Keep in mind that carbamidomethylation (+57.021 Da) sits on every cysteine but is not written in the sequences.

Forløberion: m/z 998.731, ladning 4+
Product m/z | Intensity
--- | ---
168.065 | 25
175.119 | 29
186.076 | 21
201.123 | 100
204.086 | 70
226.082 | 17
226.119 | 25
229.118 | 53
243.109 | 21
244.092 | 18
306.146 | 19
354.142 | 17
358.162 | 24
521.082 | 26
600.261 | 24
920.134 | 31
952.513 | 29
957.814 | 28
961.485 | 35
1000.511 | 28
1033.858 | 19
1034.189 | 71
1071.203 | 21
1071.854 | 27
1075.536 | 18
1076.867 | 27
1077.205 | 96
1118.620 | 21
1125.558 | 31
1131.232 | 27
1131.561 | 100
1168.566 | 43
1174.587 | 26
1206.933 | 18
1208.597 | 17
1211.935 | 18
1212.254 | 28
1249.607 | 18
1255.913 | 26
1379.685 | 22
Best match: DIENQYETQITQIEHEVSSSGQEVQ(deam)SSAKEVTQLR (40%) or DIENQYETQITQIEHEVSSSGQ(deam)EVQSSAKEVTQLR (40%)
Localization is not certain.
Protein: Keratin, type I cytoskeletal 9 (KRT9, P35527)
Residues: 340-374
Measured neutral mass: 3990.895 Da
Assignments (first sequence):
175.119 y1
201.123 a2
226.082 EN-18 internal
229.118 b2
243.109 NQ internal
244.092 EN internal
358.162 b3
600.261 b5
920.134 y25(3+)
957.814 y26(3+)
961.485 y18(2+)
1000.511 y27(3+)
1034.189 y28(3+)
1075.536 y20(2+)
1077.205 y29(3+)
1118.620 y10
1131.561 y30(3+)
1208.597 y22(2+)
1212.254 y32(3+)
1379.685 y25(2+)

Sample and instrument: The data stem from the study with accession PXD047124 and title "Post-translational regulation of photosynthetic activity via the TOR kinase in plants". Sample species: Nicotiana benthamiana. Sample details: material: leaf; treatment: AZD-8055 (TOR inhibitor); dose: 10 µM. Peptides were generated by digestion with trypsin. Precursors were fragmented using HCD; instrument: Q Exactive.